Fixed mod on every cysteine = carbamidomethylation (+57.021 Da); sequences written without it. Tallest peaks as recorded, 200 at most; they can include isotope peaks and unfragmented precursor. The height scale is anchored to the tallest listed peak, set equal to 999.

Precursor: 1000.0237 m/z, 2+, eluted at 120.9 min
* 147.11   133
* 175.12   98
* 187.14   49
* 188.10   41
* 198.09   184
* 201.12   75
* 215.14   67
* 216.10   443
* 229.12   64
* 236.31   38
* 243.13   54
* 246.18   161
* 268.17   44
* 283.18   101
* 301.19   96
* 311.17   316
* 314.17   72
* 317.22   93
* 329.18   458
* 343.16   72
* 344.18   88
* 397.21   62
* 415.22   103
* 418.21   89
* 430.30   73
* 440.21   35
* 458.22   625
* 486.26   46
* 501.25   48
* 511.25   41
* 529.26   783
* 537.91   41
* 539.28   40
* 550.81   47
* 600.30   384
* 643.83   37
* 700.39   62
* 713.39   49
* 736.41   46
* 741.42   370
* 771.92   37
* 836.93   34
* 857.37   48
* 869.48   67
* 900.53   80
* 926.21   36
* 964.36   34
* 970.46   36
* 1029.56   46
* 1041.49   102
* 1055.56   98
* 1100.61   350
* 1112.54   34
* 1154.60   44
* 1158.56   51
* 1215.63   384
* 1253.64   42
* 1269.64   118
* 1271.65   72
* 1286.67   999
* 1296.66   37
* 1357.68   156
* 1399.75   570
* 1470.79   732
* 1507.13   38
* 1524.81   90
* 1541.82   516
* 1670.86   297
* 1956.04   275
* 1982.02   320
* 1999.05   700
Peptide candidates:
* (carb)-ATLEAAIADAEQRGELAVK 0.90
PTMs: carbamylation on the N-terminus
Chemical formula: C84H143N25O31
Backbone bonds with an ion: 14 of 18
Neutral mass: 1998.033 Da
Order taken from the database: A1-T2, Q12-E15
Assigned peaks:
mz,ion
147.11,y1
246.18,y2
317.22,y3
430.30,y4
900.53,y8
1029.56,y9
1100.61,y10
550.81,y10^2+
1215.63,y11
1286.67,y12
643.83,y12^2+
1399.75,y13
700.39,y13^2+
1470.79,y14
1541.82,y15
1670.86,y16
216.10,b2
329.18,b3
458.22,b4
529.26,b5
600.30,b6
713.39,b7
1269.64,y12-NH3
1524.81,y15-NH3
198.09,b2-H2O
311.17,b3-H2O
440.21,b4-H2O
511.25,b5-H2O
188.10,a2
301.19,a3
1999.05,p
187.14,int. TL-CO
215.14,int. TL
243.13,int. LE
314.17,int. LEA
344.18,int. TLE
415.22,int. TLEA

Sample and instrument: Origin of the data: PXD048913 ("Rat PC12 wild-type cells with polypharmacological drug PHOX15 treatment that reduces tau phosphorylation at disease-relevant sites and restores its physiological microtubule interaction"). Sample origin: Rattus norvegicus. The study tests whether the 2-phenyloxazole compound PHOX15, which inhibits tau aggregation and the tau kinases GSK3β and Cdk5, changes protein levels and phosphorylation in neuronal cells. Neuronally differentiated rat PC12 cells were treated with PHOX15 or DMSO carrier and analysed by label-free proteomics and TiO2-enriched phosphoproteomics. The peptides result from digestion with trypsin. Spectra were acquired on Q Exactive.